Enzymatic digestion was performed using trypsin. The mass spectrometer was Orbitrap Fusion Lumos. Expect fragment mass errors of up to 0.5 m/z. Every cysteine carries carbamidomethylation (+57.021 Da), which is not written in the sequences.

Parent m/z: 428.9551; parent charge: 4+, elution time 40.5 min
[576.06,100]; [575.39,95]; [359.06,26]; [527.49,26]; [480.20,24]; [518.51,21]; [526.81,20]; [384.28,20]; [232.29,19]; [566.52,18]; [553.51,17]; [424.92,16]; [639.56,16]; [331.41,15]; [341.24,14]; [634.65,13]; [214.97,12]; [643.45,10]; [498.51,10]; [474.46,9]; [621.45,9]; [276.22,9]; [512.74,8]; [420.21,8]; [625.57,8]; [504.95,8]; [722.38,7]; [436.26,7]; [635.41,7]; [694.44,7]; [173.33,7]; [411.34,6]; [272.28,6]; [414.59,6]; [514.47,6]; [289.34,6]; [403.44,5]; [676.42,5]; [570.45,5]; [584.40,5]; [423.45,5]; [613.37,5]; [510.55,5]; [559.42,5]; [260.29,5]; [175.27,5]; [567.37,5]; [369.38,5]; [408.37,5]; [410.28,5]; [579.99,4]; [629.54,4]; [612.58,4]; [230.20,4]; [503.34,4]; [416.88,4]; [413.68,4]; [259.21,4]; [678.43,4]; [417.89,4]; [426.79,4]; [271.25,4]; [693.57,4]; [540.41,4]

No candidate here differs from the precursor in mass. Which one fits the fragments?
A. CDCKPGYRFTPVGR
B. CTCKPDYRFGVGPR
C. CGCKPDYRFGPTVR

A - CDCKPGYRFTPVGR.

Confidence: 0.99
Fragment ions: 575.39: y10++ | 480.20: y12+++ | 526.81: y9++ | 384.28: y10+++ | 232.29: y2 | 424.92: precursor-H2O++++ | 639.56: y11++ | 331.41: y3 or b5++ | 214.97: y4++ | 643.45: b10++ or b5-H2O | 498.51: y8++ | 276.22: b2 | 436.26: b3 | 676.42: y6 | 175.27: y1 | 416.88: y7++